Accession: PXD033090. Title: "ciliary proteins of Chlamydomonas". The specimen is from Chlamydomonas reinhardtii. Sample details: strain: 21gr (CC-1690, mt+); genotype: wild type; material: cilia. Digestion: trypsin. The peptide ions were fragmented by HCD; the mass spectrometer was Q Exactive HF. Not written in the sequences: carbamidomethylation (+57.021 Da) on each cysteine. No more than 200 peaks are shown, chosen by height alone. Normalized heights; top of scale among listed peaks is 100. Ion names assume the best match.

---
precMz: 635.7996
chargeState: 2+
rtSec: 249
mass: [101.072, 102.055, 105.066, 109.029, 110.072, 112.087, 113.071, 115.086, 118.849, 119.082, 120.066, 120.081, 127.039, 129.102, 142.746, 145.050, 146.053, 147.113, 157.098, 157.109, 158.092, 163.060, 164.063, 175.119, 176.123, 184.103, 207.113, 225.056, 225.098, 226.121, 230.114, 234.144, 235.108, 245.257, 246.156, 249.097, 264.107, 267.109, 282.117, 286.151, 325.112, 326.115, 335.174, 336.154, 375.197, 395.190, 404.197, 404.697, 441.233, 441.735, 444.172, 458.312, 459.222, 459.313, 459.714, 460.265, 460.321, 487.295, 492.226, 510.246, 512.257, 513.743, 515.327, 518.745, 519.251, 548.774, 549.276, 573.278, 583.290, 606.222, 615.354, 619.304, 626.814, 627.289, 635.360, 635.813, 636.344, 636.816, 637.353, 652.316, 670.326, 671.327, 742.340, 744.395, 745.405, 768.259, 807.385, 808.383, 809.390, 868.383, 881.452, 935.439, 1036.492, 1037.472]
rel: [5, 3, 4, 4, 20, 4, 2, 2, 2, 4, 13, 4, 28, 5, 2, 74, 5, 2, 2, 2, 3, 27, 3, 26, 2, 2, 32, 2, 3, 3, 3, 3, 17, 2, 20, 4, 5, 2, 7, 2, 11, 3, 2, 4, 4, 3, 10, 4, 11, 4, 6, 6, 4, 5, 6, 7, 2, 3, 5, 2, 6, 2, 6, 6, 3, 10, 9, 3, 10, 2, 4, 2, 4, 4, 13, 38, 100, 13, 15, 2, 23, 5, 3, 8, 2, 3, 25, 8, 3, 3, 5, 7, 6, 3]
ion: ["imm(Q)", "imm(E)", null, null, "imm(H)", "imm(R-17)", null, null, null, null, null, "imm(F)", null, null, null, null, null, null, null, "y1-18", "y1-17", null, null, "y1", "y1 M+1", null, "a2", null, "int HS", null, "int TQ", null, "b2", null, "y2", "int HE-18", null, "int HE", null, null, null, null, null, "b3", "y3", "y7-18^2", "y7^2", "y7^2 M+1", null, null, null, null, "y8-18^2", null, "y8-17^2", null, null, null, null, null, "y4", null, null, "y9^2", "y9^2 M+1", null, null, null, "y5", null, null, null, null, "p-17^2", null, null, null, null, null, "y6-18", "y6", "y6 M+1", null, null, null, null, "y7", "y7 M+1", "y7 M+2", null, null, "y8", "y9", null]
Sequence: SFTQHSAHEAR
Certainty: 0.99
Other possibilities: none
Formula: C53H79N19O18
Monoisotopic mass: 1269.5850 Da
Explained intensity: 36%
Backbone bonds with an ion: 9 of 10